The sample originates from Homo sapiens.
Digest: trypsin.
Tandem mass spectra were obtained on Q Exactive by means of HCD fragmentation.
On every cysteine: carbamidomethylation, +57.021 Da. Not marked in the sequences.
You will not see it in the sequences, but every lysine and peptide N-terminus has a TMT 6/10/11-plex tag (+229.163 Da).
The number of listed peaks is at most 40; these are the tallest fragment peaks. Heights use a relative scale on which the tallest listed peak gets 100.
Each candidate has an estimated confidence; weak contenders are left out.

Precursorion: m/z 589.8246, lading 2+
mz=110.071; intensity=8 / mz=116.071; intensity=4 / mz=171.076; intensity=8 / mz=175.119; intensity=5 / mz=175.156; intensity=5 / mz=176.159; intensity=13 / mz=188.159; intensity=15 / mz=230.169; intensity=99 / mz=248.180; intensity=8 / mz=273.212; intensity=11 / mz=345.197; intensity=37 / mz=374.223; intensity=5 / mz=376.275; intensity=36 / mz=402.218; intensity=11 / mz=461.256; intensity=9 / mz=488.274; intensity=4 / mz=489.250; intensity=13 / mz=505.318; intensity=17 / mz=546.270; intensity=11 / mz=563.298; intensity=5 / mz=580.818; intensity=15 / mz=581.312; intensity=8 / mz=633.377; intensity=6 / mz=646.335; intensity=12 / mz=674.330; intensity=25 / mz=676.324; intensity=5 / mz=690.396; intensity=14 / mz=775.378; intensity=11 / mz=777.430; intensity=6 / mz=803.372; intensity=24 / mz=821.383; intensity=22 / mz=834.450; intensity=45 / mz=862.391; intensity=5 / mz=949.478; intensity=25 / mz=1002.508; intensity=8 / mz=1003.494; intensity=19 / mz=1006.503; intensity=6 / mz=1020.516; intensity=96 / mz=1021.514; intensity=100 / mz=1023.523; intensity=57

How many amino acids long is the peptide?
A total of 7 residues.

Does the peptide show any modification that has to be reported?
No, nothing to report.

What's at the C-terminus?
Lysine [K].

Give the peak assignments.
y1: 376.275
y2: 505.318
y3: 633.377
y4: 690.396
y5: 777.430
y6: 834.450
b1: 345.197
b2: 402.218
b3: 489.250
b4: 546.270
b5: 674.330
b6: 803.372
a2: 374.223
a3: 461.256
a5: 646.335
a6: 775.378
precursor-H2O++: 580.818
precursor-NH3++: 581.312
whole tag: 230.169

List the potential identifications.
DGSGQEK, probability 99%

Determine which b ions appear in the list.
b1, b2, b3, b4, b5 and b6.

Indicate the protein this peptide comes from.
Ras-related protein R-Ras2 (RRAS2, P62070), residues 8 to 14.

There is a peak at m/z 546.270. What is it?
m/z 546.270 is labelled b4, which refers to the first 4 residues (DGSG), charge 1+.